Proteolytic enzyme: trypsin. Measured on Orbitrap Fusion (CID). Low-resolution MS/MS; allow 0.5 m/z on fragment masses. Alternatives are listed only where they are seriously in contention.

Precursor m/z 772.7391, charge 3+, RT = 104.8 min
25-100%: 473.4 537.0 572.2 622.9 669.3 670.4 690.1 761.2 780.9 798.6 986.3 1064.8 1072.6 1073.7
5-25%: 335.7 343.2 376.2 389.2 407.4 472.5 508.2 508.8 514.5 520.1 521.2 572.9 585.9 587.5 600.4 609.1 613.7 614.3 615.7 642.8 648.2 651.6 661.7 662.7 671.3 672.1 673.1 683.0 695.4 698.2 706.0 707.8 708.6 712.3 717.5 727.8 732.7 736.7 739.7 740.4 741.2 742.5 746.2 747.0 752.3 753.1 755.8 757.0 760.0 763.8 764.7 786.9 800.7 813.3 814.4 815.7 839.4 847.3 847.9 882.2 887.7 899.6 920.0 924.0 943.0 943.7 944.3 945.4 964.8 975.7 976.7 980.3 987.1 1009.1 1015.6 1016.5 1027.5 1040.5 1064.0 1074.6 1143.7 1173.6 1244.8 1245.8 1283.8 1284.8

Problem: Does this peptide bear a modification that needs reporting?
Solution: Yes. Present: a TMT 6/10/11-plex tag on the N-terminus.

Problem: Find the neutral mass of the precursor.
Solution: From (m/z − 1.00728) × 3 we get 2315.195 Da.

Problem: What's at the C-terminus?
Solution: R, arginine.

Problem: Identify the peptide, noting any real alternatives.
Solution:
- [TMT6plex]-DLVGAAGMAGATPAQQQMLTR | 0.99

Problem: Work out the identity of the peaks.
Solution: y3 = 389.2, y5 = 648.2, y8 = 975.7, y10 = 1173.6, y10^2+ = 587.5, y12^2+ = 651.6, y14^2+ = 752.3, y15^2+ = 780.9, y20^2+ = 986.3, b7 = 813.3, b9 = 1015.6, b10^2+ = 537.0, b11 = 1143.7, b18^2+ = 964.8, y11^2+ or b12^2+ = 622.9, y9 or b10 = 1072.6, y11 or b12 = 1244.8, b7 iso1 = 814.4, b9 iso1 = 1016.5